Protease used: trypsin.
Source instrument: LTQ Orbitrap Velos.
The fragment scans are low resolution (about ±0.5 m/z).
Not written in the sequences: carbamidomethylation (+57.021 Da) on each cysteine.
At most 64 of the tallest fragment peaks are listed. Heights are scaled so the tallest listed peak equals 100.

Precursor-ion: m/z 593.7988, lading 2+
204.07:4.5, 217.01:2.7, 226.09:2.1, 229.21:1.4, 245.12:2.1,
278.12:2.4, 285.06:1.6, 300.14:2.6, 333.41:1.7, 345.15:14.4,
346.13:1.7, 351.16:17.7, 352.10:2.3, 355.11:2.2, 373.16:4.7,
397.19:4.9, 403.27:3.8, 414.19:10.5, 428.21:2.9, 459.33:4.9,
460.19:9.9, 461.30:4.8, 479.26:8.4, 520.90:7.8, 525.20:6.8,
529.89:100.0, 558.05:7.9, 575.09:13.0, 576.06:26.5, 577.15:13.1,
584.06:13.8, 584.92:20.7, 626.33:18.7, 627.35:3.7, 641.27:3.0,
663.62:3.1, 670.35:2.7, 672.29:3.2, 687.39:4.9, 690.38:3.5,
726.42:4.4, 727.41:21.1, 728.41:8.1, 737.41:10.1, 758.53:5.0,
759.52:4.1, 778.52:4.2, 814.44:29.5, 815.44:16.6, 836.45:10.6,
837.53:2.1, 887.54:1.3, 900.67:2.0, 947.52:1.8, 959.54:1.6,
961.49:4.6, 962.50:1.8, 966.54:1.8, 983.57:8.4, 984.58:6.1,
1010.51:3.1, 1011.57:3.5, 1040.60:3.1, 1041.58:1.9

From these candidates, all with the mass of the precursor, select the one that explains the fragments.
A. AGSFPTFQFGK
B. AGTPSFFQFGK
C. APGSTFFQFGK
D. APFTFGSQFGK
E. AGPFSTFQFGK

AGPFSTFQFGK, labeled E.

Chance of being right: 99%
Fragment annotation: 204.07 -> y2, 351.16 -> y3, 479.26 -> y4, 626.33 -> y5, 727.41 -> y6, 814.44 -> y7, 961.49 -> y8, 529.89 -> y9^2, 226.09 -> b3, 373.16 -> b4, 460.19 -> b5, 836.45 -> b8, 983.57 -> b9, 690.38 -> b7-H2O, 345.15 -> a4, 584.92 -> p-H2O^2, 352.10 -> y3 isotope, 627.35 -> y5 isotope, 728.41 -> y6 isotope, 815.44 -> y7 isotope, 837.53 -> b8 isotope, 962.50 -> y8 isotope, 984.58 -> b9 isotope